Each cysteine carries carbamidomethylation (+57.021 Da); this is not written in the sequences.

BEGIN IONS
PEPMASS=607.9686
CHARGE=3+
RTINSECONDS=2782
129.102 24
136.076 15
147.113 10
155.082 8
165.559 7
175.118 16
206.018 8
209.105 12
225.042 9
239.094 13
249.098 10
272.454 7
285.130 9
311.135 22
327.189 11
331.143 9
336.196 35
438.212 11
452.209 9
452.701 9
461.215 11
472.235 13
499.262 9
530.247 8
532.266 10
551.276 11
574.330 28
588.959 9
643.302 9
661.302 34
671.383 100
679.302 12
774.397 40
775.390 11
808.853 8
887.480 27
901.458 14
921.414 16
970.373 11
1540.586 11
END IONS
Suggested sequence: EHFHQLEETPGTIQR (prob. 0.90)
PTMs: none | Calculated monoisotopic mass: 1820.8806 Da | Precursor mass error: +1.9 ppm | Backbone bonds with an ion: 5 of 14 | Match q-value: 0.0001 | Organism: Bacillus atrophaeus | Neutral mass: 1820.884 Da
Fragment ions: 155.08 (int(PG)) | 175.12 (y1) | 249.10 (b2-H2O) | 327.19 (y6-H2O 2+) | 331.14 (b5-H2O 2+) | 336.20 (y6 2+) | 452.21 (b7-H2O 2+) | 452.70 (b7-NH3 2+) | 461.22 (b7 2+) | 574.33 (y5) | 671.38 (y6) | 679.30 (b5) | 921.41 (b7)

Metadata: The biological material was derived from Bacillus atrophaeus ATCC 9372. Experimental condition: strain: ATCC 9372; material: spores; extract: SDS-PAGE single band, trypsin digest. Enzyme used for proteolysis: trypsin. Instrument of acquisition: Q Exactive HF.